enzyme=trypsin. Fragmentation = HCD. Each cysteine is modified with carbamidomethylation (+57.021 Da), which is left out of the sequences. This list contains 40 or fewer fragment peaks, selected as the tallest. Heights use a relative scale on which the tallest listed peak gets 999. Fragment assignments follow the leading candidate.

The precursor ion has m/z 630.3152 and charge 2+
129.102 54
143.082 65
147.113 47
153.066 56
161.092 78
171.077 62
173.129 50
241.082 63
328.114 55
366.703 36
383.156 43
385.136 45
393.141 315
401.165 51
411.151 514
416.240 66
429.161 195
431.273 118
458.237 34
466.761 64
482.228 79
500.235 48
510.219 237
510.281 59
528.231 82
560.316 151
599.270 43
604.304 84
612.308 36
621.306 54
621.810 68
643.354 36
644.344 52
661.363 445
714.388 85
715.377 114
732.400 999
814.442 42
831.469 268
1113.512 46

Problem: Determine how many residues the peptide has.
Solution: It has 11 residues.

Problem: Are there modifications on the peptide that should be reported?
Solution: Yes; cyclisation to pyroglutamate on the N-terminus.

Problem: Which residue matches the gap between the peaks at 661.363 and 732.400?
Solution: The two peaks differ by 71.037; this matches alanine (A), residue mass 71.037.

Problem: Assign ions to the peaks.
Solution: 732.400 = y6 | 411.151 = b4-H2O | 661.363 = y5 | 831.469 = y7 | 510.219 = b5-H2O | 429.161 = b4 | 560.316 = y4 | 431.273 = y3 | 715.377 = y6-NH3 | 714.388 = y6-H2O | 528.231 = b5 | 621.810 = precursor-H2O++ M+1 | 416.240 = y7++ | 466.761 = y8++ | 241.082 = b2 | 510.281 = y9++ | 328.114 = b3 | 621.306 = precursor-H2O++ | 129.102 = y1-H2O | 401.165 = a4 | 500.235 = a5 | 147.113 = y1 | 1113.512 = b10 | 599.270 = b6 | 814.442 = y7-NH3 | 366.703 = y6++ | 643.354 = y5-H2O | 458.237 = int ATER

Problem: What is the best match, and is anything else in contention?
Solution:
1. [Gln->pyro-Glu]-QESTVATERQK (prob. 0.99)

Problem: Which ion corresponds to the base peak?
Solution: m/z 732.400, ion y6, the last 6 residues (ATERQK), charge 1+.

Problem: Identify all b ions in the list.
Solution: b2, b3, b4, b5, b6 and b10.